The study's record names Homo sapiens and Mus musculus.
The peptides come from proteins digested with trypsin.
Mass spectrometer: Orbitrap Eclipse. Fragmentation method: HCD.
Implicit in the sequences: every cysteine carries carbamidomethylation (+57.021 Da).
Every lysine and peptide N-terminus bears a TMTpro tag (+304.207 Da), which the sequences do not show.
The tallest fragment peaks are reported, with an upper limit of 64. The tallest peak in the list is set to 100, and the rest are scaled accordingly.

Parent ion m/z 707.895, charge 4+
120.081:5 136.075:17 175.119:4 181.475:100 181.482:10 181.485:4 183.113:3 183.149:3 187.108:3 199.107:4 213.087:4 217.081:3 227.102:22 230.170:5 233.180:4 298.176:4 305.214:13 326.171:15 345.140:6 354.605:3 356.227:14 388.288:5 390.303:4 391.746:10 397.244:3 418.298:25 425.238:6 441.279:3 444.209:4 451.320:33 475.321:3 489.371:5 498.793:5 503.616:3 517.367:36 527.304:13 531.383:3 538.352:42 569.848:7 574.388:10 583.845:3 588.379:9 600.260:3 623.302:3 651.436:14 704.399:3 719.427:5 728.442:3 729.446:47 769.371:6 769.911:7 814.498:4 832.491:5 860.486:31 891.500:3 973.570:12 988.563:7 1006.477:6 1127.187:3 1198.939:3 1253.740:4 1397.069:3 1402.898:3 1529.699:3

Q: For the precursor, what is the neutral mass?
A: (m/z − 1.00728) × 4 = 2827.551 Da.

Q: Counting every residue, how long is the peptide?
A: Residues: 20.

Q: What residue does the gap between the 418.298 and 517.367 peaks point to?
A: A difference of 99.069 is observed; it matches valine (V), residue mass 99.068.

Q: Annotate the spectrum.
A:
* 451.320 = y1
* 538.352 = y2
* 651.436 = y3
* 814.498 = y4
* 988.563 = y6
* 418.298 = b1
* 517.367 = b2
* 729.446 = b4
* 860.486 = b5
* 973.570 = b6
* 390.303 = a1
* 489.371 = a2
* 832.491 = a5
* 187.108 = int(VS)
* 199.107 = int(PE-CO)
* 213.087 = int(PD)
* 217.081 = int(SE)
* 227.102 = int(PE)
* 326.171 = int(PEV)
* 345.140 = int(SEQ)
* 425.238 = int(PEVV)
* 444.209 = int(VSEQ)
* 136.075 = imm. Y
* 305.214 = cleaved tag

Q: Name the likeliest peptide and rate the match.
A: LVPDMIPEVVSEQVSSYLSK, near certain

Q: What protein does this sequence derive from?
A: Cytosolic non-specific dipeptidase (Cndp2, Q9D1A2, Mus musculus), residues 344 to 363.

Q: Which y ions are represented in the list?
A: y1, y2, y3, y4 and y6.

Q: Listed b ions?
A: b1, b2, b4, b5 and b6.

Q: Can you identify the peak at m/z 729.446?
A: At m/z 729.446 the ion is b4, which denotes the first 4 residues (LVPD), charge 1+.